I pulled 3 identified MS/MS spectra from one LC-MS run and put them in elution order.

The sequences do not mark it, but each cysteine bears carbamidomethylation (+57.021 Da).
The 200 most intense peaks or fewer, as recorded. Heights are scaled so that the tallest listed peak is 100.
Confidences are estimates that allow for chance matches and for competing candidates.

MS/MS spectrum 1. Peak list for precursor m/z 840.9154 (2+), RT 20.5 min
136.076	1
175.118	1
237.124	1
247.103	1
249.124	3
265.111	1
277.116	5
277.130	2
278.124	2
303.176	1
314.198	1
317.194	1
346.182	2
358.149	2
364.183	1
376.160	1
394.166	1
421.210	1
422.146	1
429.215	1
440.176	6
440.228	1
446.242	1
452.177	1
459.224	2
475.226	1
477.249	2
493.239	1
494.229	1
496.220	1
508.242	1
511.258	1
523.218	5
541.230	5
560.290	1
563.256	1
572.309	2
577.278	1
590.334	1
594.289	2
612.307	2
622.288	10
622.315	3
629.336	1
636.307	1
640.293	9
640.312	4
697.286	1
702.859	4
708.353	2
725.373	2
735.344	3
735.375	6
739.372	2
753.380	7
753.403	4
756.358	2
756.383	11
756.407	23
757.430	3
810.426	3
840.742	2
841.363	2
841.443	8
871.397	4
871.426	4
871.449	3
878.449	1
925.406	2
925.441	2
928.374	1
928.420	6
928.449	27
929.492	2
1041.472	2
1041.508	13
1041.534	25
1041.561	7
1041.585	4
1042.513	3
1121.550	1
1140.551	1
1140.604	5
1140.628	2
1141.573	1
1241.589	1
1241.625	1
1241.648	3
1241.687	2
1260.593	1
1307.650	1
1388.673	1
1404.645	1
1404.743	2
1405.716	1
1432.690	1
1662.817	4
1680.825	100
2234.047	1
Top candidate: FEYTVIGDPVNEAAR
Estimated probability: 99%
Alternatives: none found
Explained peaks:
175.12 → y1 +R
317.19 → y3 +AA
446.24 → y4 +E
756.41 → y7 +PVN
871.43 → y8 +D
928.45 → y9 +G
1041.53 → y10 +I
1140.60 → y11 +V
1241.65 → y12 +T
702.86 → y13++ +Y
277.12 → b2 +FE
440.18 → b3 +Y
541.23 → b4 +T
640.29 → b5 +V
753.38 → b6 +I
925.44 → b8 +GD
1121.55 → b10 +PV
429.22 → y4-NH3
739.37 → y7-NH3
523.22 → b4-H2O
622.29 → b5-H2O
735.38 → b6-H2O
249.12 → a2
612.31 → a5
1680.83 → precursor
136.08 → Y immonium

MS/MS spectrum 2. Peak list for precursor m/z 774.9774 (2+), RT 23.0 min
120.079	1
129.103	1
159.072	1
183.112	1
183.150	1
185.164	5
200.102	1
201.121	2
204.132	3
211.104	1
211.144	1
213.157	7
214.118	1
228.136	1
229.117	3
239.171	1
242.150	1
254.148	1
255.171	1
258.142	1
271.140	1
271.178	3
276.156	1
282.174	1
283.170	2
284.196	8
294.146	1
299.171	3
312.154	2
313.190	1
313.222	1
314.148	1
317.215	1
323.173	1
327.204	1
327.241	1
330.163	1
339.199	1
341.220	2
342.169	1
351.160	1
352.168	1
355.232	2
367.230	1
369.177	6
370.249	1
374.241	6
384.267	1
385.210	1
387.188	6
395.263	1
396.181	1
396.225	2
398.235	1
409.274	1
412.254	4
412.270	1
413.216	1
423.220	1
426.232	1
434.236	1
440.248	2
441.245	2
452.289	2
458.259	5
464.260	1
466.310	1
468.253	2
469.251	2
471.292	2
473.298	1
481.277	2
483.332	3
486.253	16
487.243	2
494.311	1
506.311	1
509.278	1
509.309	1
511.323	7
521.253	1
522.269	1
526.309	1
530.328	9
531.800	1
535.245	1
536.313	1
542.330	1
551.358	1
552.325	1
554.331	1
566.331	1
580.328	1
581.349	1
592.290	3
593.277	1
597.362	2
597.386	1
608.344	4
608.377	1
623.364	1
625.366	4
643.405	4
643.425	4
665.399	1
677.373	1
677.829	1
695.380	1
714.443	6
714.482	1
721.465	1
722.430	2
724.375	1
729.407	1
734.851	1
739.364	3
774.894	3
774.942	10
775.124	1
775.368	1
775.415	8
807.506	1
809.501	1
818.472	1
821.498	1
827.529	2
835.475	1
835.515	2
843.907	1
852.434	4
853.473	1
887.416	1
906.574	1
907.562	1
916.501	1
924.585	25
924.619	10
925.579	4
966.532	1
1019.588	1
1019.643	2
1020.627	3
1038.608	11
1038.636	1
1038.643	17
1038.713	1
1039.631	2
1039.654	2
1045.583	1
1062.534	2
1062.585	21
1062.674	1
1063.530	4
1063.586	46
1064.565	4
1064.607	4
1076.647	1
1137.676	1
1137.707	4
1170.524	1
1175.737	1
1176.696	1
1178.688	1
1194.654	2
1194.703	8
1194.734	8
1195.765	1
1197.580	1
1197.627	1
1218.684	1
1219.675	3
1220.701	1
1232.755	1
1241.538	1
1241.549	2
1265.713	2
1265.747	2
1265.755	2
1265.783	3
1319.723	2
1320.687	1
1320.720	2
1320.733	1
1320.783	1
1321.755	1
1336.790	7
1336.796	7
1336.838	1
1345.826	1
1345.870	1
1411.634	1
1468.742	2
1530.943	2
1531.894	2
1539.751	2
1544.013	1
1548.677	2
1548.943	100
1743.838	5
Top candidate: LVAAGVNPIALGVGIGK
Estimated probability: 99%
Alternatives: none found
Explained peaks:
204.13 → y2 +GK
317.22 → y3 +I
374.24 → y4 +G
473.30 → y5 +V
530.33 → y6 +G
643.41 → y7 +L
714.44 → y8 +A
827.53 → y9 +I
924.59 → y10 +P
1038.64 → y11 +N
1137.71 → y12 +V
1194.73 → y13 +G
1265.76 → y14 +A
1336.80 → y15 +A
213.16 → b2 +LV
284.20 → b3 +A
355.23 → b4 +A
412.25 → b5 +G
511.32 → b6 +V
625.37 → b7 +N
722.43 → b8 +P
835.52 → b9 +I
1019.64 → b11 +AL
1076.65 → b12 +G
1175.74 → b13 +V
1232.76 → b14 +G
1345.83 → b15 +I
129.10 → y1-H2O
907.56 → y10-NH3
608.34 → b7-NH3
818.47 → b9-NH3
185.16 → a2
327.24 → a4
483.33 → a6
807.51 → a9
1548.94 → precursor
200.10 → int(AAG)
214.12 → int(GVG)
228.14 → int(AGV)
242.15 → int(VAA)
271.14 → int(GVN)
299.17 → int(VAAG)
327.20 → int(LGVG)
341.22 → int(ALGV)
395.26 → int(PIAL)
396.23 → int(NPIA)
452.29 → int(PIALG)
551.36 → int(PIALGV)
1039.65 → y11 13C

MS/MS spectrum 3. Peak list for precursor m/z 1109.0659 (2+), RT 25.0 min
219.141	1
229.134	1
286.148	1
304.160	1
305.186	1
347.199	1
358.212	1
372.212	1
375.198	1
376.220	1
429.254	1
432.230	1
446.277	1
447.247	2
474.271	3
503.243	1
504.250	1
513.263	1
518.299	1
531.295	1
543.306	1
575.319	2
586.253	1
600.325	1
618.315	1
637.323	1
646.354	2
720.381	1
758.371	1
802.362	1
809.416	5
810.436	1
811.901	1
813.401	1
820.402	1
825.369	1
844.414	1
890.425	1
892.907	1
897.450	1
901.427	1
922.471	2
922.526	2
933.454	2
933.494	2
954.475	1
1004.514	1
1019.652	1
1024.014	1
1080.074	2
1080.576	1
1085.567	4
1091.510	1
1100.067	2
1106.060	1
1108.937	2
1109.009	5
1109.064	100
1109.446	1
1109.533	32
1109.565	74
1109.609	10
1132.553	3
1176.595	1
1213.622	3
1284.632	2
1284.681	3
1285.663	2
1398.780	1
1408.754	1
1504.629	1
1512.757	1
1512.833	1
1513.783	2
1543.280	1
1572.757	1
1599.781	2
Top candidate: AVGFVGSSDIAQYIYAGAAATGK
Estimated probability: 99%
Alternatives: none found
Explained peaks:
305.19 → y3 +TGK
376.22 → y4 +A
518.30 → y6 +AA
575.32 → y7 +G
646.35 → y8 +A
809.42 → y9 +Y
1085.57 → y11 +YI
1213.62 → y12 +Q
1284.68 → y13 +A
1512.76 → y15 +DI
1599.78 → y16 +S
1024.01 → y21++
375.20 → b4
474.27 → b5 +V
531.30 → b6 +G
618.32 → b7 +S
933.45 → b10 +SDI
1004.51 → b11 +A
1132.55 → b12 +Q
358.21 → y4-H2O
429.25 → y5-H2O
600.33 → b7-H2O
802.36 → b9-H2O
446.28 → a5
1100.07 → precursor-H2O++
1109.06 → precursor++
1109.57 → precursor++ 13C

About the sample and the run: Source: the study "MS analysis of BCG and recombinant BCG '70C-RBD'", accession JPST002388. Recorded for this sample: organism: Mycobacterium bovis BCG; medium: Sauton medium; extract: SDS-PAGE gel band, in-gel trypsin digest. The proteins had been digested by trypsin. The mass spectrometer was TripleTOF 5600.